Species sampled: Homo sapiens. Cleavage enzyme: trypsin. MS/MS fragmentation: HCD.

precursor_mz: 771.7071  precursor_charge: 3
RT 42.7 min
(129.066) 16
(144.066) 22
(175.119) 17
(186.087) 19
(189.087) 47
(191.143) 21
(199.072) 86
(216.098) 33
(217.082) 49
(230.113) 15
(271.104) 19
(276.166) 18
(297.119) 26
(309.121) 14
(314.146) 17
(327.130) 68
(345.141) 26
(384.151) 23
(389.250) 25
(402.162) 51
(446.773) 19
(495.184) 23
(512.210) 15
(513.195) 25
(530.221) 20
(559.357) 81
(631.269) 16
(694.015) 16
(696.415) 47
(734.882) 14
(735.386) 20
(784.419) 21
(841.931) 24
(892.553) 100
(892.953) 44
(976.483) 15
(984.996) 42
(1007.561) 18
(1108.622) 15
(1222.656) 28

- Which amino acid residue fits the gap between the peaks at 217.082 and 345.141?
  That is a gap of 128.059, so it matches glutamine (Q) (residue mass 128.059).

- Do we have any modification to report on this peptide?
  Yes, as follows: oxidation on M9.

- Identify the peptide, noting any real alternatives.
  DTQGQTDVM[Oxidation]VNTDPVHGLLTR 99%

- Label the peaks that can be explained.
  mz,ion
175.12,y1
276.17,y2
389.25,y3
559.36,y5
696.42,y6
446.77,y8^2+
1007.56,y9
1108.62,y10
1222.66,y11
734.88,y13^2+
784.42,y14^2+
841.93,y15^2+
985.00,y18^2+
217.08,b2
345.14,b3
402.16,b4
530.22,b5
631.27,b6
976.48,y18-17^2+
199.07,b2-18
327.13,b3-18
384.15,b4-18
512.21,b5-18
513.20,b5-17
189.09,a2
186.09,int QG
216.10,int NT
230.11,int TQ
314.15,int QGQ
735.39,y13^2+ isotope

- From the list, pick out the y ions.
  y1, y2, y3, y5, y6, y8, y9, y10, y11, y13, y14, y15 and y18.

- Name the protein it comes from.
  KN motif and ankyrin repeat domain-containing protein 4 (KANK4, Q5T7N3), residues 405 to 425.